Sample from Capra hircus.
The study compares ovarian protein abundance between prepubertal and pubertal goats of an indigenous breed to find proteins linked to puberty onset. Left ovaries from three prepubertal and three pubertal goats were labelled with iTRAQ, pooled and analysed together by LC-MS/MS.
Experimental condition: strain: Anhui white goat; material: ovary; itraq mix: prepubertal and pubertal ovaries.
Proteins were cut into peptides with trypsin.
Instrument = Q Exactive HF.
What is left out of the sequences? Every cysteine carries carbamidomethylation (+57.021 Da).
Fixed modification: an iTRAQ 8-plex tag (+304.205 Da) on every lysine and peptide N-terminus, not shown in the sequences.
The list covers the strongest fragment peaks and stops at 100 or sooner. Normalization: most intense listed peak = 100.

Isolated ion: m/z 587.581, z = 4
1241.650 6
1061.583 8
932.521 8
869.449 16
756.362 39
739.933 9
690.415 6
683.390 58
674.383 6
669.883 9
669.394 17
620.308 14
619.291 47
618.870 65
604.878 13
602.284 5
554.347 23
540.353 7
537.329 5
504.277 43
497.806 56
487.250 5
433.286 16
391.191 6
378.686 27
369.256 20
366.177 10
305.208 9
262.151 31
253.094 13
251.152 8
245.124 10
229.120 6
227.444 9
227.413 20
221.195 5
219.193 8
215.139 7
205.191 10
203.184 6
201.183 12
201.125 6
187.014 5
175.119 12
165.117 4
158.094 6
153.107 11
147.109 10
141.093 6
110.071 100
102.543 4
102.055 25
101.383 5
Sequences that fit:
1. KQELEEILHDLESR (near certain)
Calculated monoisotopic mass: 2346.3004 Da | Share of listed intensity explained: 73% | Bonds covered: 13 of 13 | Neutral mass: 2346.295 Da
Fragment assignments:
175.119  y(1)
262.151  y(2)
391.191  y(3)
504.277  y(4)
619.291  y(5)
756.362  y(6)
378.686  y(6)^2
869.449  y(7)
369.256  b(1)^2
433.286  b(2)^2
497.806  b(3)^2
554.347  b(4)^2
618.870  b(5)^2
683.390  b(6)^2
739.933  b(7)^2
158.094  y(1)-17
245.124  y(2)-17
487.250  y(4)-17
602.284  y(5)-17
674.383  b(6)-18^2
253.094  internal-HD
366.177  internal-LHD
102.055  imm. E
110.071  imm. H